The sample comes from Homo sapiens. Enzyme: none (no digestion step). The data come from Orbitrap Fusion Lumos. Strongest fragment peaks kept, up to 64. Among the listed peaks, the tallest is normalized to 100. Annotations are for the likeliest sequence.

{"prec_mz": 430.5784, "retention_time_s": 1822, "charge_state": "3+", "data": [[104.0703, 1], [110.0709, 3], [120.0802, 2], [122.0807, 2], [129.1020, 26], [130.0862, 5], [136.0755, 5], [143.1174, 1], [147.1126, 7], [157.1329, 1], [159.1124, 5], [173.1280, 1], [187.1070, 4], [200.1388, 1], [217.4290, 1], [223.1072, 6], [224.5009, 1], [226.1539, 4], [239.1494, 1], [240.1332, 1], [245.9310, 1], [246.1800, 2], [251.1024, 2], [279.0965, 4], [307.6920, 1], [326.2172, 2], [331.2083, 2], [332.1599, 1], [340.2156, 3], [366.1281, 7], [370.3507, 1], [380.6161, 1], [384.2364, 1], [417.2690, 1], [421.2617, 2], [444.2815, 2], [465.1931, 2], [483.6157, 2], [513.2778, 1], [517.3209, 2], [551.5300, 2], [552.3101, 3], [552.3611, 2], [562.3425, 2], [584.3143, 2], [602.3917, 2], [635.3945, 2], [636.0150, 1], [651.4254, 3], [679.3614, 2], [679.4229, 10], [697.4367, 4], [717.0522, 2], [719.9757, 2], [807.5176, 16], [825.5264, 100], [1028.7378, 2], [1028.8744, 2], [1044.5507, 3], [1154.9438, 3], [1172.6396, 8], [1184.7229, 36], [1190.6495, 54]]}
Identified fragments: 147.1126 = y1, 246.1800 = y2, 444.2815 = y4, 825.5264 = y7, 552.3101 = y9^2+, 1190.6495 = y10, 187.1070 = b2, 465.1931 = b4, 1044.5507 = b9, 129.1020 = y1-H2O, 130.0862 = y1-NH3, 807.5176 = y7-H2O, 1172.6396 = y10-H2O, 332.1599 = b3-H2O, 159.1124 = a2, 223.1072 = internal SY-CO, 226.1539 = internal KP, 251.1024 = internal SY, 279.0965 = internal YD, 366.1281 = internal SYD, 679.4229 = internal PRKPTV, 136.0755 = Imm-Y
Sequences that fit:
* VSYDPRKPTVK (99%)
Chemical formula: C58H96N16O17; Calculated mass: 1288.7139 Da; Precursor mass error: -0.4 ppm; Share of listed intensity explained: 72%; Bonds covered: 6 of 10; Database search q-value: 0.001; Species: Homo sapiens